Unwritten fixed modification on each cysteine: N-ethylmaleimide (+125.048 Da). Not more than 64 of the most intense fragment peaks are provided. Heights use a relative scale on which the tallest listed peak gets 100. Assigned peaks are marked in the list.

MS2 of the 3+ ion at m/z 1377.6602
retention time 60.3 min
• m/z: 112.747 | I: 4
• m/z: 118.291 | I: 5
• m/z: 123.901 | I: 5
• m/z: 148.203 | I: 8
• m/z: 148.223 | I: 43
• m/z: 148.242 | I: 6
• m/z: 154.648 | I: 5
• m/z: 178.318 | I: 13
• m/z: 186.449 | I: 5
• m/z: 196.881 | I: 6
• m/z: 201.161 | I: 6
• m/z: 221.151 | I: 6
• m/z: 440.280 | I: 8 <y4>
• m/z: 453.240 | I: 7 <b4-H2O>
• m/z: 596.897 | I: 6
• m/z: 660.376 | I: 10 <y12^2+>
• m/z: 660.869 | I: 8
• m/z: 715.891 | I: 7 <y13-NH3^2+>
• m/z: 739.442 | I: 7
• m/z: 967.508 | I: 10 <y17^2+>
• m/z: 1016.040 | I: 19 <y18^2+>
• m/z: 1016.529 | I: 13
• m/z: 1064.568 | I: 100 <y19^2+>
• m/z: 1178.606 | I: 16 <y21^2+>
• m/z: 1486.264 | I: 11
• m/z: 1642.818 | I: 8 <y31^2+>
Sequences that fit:
#1 EVLEDNFGGEAPM(ox)ANGQPMPPPNFQQPQQQGVNKPPVK (tentative)
Precursor neutral mass: 4129.959 Da

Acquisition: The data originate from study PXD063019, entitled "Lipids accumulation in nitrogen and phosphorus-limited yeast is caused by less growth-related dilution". Species in the dataset: Yarrowia lipolytica and Rhodotorula toruloides. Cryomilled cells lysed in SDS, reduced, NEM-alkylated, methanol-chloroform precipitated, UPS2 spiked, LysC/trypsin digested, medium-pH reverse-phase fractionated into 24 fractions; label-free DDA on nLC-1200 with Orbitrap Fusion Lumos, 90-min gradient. The sample: strain: IFO0880; material: cells; method: label-free data-dependent acquisition, Orbitrap Fusion Lumos. The enzyme used for digestion was trypsin. Fragmentation = HCD.